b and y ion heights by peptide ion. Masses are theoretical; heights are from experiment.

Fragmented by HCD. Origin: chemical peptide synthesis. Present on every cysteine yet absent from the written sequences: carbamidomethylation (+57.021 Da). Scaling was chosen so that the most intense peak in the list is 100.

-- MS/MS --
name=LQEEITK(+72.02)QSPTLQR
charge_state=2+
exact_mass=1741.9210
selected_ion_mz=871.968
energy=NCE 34
• 175.119 — 61 y1
• 242.150 — 76 b2
• 303.178 — 14 y2
• 371.193 — 23 b3
• 416.262 — 13 y3
• 500.235 — 28 b4
• 614.362 — 52 y5
• 701.394 — 62 y6
• 829.453 — 81 y7
• 1029.569 — 55 y8
• 1130.616 — 100 y9
• 1243.700 — 59 y10
• 1372.743 — 19 y11
• 1501.786 — 53 y12

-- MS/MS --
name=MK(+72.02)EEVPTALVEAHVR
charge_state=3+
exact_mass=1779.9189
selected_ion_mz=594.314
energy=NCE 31
• 175.119 — 2 y1
• 206.127 — 1 y3++
• 241.645 — 1 y4++
• 274.187 — 2 y2
• 295.628 — 1 b4++
• 306.167 — 1 y5++
• 332.164 — 9 b2
• 355.701 — 4 y6++
• 411.246 — 2 y3
• 447.761 — 1 y8++
• 461.206 — 1 b3
• 482.283 — 4 y4
• 536.273 — 3 b9++
• 546.812 — 9 y10++
• 585.807 — 100 b10++
• 590.249 — 2 b4
• 596.346 — 1 y11++
• 611.326 — 17 y5
• 660.867 — 1 y12++
• 689.317 — 8 b5
• 710.394 — 11 y6
• 786.370 — 1 b6
• 823.478 — 5 y7
• 894.516 — 4 y8
• 958.455 — 2 b8
• 995.563 — 3 y9
• 1092.616 — 4 y10

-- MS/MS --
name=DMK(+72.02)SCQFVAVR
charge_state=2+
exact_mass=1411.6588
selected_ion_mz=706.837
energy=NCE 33
• 175.119 — 97 y1
• 247.075 — 16 b2
• 274.187 — 24 y2
• 345.224 — 100 y3
• 444.293 — 42 y4
• 447.191 — 92 b3
• 534.223 — 8 b4
• 591.361 — 50 y5
• 719.420 — 54 y6